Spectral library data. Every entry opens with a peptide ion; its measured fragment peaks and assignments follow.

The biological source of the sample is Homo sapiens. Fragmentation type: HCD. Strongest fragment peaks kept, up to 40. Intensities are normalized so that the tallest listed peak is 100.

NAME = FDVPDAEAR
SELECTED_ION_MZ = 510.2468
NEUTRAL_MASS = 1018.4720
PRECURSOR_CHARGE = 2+
# Peak m/z|Int. %|annotation
110.073|1|
113.072|2|
116.072|2|
120.082|27|imm. F
129.103|2|
147.114|1|
158.093|2|y1-NH3+
169.135|9|int. VP-CO
175.120|9|y1+
185.094|2|int. PD-CO
187.109|1|
191.119|5|
197.130|18|int. VP
201.089|1|int. AE
213.089|6|int. PD
217.099|23|
229.131|3|y2-NH3+
235.109|22|a2+
246.158|42|y2+
263.104|54|b2+
284.126|3|int. PDA
296.199|2|
312.194|3|
316.168|3|
329.664|13|y6++
362.175|2|b3+
375.201|2|y3+
395.158|1|
413.169|4|int. PDAE
429.211|1|y4-NH3+
446.239|53|y4+
484.206|2|int. PDAEA
498.233|2|
544.241|2|y5-NH3+
561.267|21|y5+
640.305|1|y6-H2O+
641.296|5|y6-NH3+
658.320|100|y6+
757.389|11|y7+
872.415|3|y8+
//
Confidence: confident

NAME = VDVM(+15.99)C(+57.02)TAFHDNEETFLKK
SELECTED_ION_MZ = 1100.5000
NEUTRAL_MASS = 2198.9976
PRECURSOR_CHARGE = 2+
# Peak m/z|Int. %|annotation
110.071|9|imm. H
120.080|25|imm. F
126.054|27|
129.102|99|y1-H2O+
130.086|7|y1-NH3+
138.055|47|
168.065|22|
186.075|8|
204.086|49|
225.766|7|
242.186|17|int. LK
274.090|8|
275.207|44|y2+
298.139|6|
314.169|23|b3+
362.138|9|int. DVM(+15.99)
388.290|19|y3+
535.353|7|y4+
636.405|17|y5+
667.737|6|
815.315|6|
824.330|6|b14-H2O++
824.818|7|b14-NH3++
833.330|6|b14++
943.922|9|y15++
961.449|18|y16-CH4SO++
993.449|18|y16++
1008.530|19|y8+
1060.460|7|
1068.506|100|prec-CH4SO++
1091.502|14|prec-H2O++
1123.551|17|y9+
1260.625|33|y10+
1261.608|10|
1407.692|30|y11+
1478.718|21|y12+
1739.808|7|y14+
1740.784|6|
1861.796|6|b16-CH4SO+
1925.815|7|b16+
//
Confidence: fairly confident

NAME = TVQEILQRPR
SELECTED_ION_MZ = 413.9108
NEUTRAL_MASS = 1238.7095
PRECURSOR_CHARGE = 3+
# Peak m/z|Int. %|annotation
101.071|4|imm. Q
128.107|1|
129.102|1|
155.118|1|
173.128|48|a2+
201.123|8|b2+
258.108|2|int. QE
272.172|2|y2+
335.211|3|y5++
341.202|4|
363.720|2|
391.753|5|y6++
456.275|15|y7++
502.786|3|
511.299|10|y8-H2O++
511.791|18|y8-NH3++
520.304|100|y8++
539.306|2|y4-NH3+
569.839|10|y9++
652.390|2|y5-NH3+
669.416|1|y5+
765.471|1|y6-NH3+
//
Confidence: confident